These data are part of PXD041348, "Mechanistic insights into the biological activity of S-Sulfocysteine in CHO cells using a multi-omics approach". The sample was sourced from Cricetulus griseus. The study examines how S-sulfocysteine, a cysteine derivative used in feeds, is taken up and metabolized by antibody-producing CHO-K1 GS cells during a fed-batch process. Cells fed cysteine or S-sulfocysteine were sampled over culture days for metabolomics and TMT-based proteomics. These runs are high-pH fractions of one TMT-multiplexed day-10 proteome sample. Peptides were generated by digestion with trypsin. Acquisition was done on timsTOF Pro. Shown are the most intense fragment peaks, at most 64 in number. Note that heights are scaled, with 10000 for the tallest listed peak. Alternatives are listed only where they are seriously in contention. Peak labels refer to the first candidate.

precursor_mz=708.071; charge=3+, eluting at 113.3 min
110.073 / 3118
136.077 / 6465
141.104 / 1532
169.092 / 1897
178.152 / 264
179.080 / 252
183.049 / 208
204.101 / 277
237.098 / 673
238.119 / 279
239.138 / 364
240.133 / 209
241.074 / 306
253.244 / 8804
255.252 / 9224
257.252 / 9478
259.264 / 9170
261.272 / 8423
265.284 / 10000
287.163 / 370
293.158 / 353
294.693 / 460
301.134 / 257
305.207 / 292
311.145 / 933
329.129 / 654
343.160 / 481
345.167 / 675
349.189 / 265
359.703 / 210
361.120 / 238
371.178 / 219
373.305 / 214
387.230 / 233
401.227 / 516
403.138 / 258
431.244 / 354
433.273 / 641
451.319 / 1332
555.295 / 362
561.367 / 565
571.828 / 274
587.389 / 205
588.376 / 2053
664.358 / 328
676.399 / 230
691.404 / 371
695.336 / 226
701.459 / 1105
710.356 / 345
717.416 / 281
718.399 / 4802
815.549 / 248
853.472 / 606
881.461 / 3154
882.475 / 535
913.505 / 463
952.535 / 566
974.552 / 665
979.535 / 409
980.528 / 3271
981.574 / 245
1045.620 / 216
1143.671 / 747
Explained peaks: Y immonium = 136.077 | b(4) = 718.399 | b(6) = 980.528 | b(5) = 881.461 | H immonium = 110.073 | y(2) = 588.376 | y(1) = 451.319 | y(3) = 701.459 | int. PAC(+57.02) = 329.129 | b(1) = 433.273 | a(5) = 853.472 | a(6) = 952.535 | a(3) = 561.367 | y(2)(2+) = 294.693 | int. PAC(+57.02)LL = 555.295 | y(7)(2+) = 571.828 | y(6) = 1045.620
Matches:
- (+304.21)-QGVEYVPAC(+57.02)LLHK(+304.21) | 0.99
Modified residues: a TMTpro tag on the N-terminus, carbamidomethylation on C9 and a TMTpro tag on K13 | Molecular formula: C84[13C]14H158N20[15N]4O25S | Bonds covered: 8 of 12 | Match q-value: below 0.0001 | Order not fixed by the main ion series: G2-E4, A8-L10